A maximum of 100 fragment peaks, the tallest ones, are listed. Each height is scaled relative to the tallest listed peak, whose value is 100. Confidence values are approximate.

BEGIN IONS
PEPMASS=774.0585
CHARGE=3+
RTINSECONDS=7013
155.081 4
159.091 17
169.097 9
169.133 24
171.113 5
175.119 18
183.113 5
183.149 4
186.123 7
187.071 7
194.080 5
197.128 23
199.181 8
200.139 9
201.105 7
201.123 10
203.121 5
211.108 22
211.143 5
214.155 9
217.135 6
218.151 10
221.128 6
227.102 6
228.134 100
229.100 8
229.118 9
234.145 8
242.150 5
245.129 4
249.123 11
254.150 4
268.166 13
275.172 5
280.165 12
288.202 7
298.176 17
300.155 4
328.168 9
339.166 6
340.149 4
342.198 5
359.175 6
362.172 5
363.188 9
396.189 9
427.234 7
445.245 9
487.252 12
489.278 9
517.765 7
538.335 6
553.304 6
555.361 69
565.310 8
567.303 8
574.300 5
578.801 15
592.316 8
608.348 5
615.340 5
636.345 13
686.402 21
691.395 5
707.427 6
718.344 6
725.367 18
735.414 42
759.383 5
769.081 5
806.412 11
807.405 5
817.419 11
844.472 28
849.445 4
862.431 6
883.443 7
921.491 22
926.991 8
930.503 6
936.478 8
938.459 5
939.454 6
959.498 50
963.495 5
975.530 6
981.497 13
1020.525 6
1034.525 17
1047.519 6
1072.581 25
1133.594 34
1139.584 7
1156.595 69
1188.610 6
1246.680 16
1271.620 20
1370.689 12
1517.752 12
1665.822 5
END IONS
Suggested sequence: VQMPVTFFVDPEIVNDRDAK
Posterior probability: 99%
Calculated monoisotopic mass: 2319.1569 Da | Precursor mass error: -1.4 ppm | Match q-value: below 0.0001 | Source protein: Cytochrome c oxidase assembly protein CtaG (ctaG, Q5LNX9) | Protein positions: 140-159 | Organism: Ruegeria pomeroyi | Neutral mass: 2319.154 Da | Order taken from the database: V1-Q2, P4-V5, T6-F7, P11-E12, N15-D16, R17-D18, A19-K20
Explained peaks: a2+ 200.14 | y2-NH3+ 201.12 | b2-NH3+ 211.11 | y2+ 218.15 | b2+ 228.13 | internal PVT-H2O 280.17 | internal PVT 298.18 | internal MPV 328.17 | b3+ 359.18 | internal FVD 362.17 | internal TFF 396.19 | internal PVTF 445.25 | y4+ 489.28 | y10++ 578.80 | internal PVTFF 592.32 | y6+ 718.34 | y13++ 759.38 | y7+ 817.42 | y15++ 883.44 | y8+ 930.50 | y17++ 981.50 | y10+ 1156.60 | y11+ 1271.62 | y12+ 1370.69 | y13+ 1517.75
Probably co-isolated: GITNLHVPSDVIIDASMPAVIR, 3+, precursor 773.42. Ions: b2+ 171.11 | y1+ 175.12 | y2+ 288.20 | y5+ 555.36 | b6+ 636.35 | y6+ 686.40 | b7+ 735.41 | y8+ 844.47 | y9+ 959.50 | b10+ 1034.53 | y10+ 1072.58 | b11+ 1133.59 | b12+ 1246.68

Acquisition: The study covers Alteromonas macleodii and Ruegeria pomeroyi DSS-3. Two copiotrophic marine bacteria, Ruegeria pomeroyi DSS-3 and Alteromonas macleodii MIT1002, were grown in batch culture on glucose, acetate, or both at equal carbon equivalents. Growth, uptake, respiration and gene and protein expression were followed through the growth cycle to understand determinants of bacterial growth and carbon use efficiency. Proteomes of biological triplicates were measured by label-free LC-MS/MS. Experimental condition: strain: DSS-3; material: cells; medium: glucose + acetate. Peptides were generated by digestion with trypsin. Source instrument: Orbitrap Fusion.